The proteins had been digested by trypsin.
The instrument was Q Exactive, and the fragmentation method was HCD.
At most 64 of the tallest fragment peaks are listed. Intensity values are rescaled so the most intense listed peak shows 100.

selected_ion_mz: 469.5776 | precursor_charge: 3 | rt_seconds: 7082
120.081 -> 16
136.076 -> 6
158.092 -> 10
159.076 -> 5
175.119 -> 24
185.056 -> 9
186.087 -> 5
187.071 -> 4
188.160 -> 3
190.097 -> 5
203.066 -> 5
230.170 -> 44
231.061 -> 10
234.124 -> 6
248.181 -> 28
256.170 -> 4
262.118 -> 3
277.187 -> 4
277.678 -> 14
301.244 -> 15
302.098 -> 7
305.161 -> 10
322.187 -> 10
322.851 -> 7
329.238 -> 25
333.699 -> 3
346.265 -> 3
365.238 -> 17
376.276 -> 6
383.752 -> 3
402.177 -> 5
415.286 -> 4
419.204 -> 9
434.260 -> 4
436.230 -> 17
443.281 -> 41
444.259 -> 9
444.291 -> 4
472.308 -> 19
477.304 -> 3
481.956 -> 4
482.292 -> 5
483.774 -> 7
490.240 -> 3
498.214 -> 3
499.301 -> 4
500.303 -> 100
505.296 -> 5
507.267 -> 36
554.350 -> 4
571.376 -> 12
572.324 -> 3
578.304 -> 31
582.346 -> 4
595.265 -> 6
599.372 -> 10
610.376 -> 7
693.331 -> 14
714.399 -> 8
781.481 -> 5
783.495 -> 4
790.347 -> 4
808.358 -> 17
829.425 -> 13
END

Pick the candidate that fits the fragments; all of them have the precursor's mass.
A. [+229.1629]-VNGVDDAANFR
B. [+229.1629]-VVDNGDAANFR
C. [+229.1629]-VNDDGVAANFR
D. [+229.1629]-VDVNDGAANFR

Answer: A ([+229.1629]-VNGVDDAANFR). Matched fragment ions of the b and y series: 13 for A, 9 for B, 8 for C and 8 for D.

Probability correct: 0.99
Identified fragments:
ion	m/z
b3	500.30
intact tag	230.17
b2	443.28
y4	507.27
y5	578.30
b1	329.24
y1	175.12
a3	472.31
y7	808.36
y3	436.23
imm. F	120.08
a1	301.24
y6	693.33
b6	829.43
a4	571.38
b4	599.37
y2	322.19
y2-17	305.16
internal DD	231.06
y1-17	158.09
y3-17	419.20
b5	714.40
internal DDA	302.10
internal NF-28	234.12
b3-18	482.29
internal DA-28	159.08
internal DD-28	203.07
internal AN	186.09
b4-17	582.35
a2	415.29
internal DA	187.07
y7-18	790.35
y4-17	490.24
internal NF	262.12